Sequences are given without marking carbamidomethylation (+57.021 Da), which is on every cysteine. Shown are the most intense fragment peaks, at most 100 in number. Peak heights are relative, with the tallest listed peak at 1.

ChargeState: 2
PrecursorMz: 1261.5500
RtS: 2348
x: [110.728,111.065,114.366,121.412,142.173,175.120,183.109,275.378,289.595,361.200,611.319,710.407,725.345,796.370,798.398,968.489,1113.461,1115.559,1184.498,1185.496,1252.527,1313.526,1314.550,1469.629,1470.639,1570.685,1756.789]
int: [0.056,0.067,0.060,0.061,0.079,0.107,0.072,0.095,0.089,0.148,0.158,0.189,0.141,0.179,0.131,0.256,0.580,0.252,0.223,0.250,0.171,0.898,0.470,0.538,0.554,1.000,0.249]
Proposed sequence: YGSGSGQQSVTGVEASDDANSYWR selected as M+1
P(correct): 85%
PTMs: none | Elemental formula: C105H153N31O42 | Theoretical neutral mass: 2520.0789 Da | Source protein: Stromal cell-derived factor 2-like protein 1 (SDF2L1, Q9HCN8) | Species: Homo sapiens | Observed mass: 2521.085 Da (M+1 peak)
Fragment ions: 175.12 is y1 +R | 361.20 is y2 +W | 725.35 is y5 +NSY | 796.37 is y6 +A | 1113.46 is y9 +SDD | 1184.50 is y10 +A | 1313.53 is y11 +E | 1469.63 is y13 +GV | 1570.69 is y14 +T | 1756.79 is y16 +SV | 1252.53 is precursor-NH3 2+ | 1185.50 is y10 M+1 | 1470.64 is y13 M+1

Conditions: This one is from Homo sapiens. Proteolysis was carried out with trypsin. Tandem mass spectra were obtained by HCD.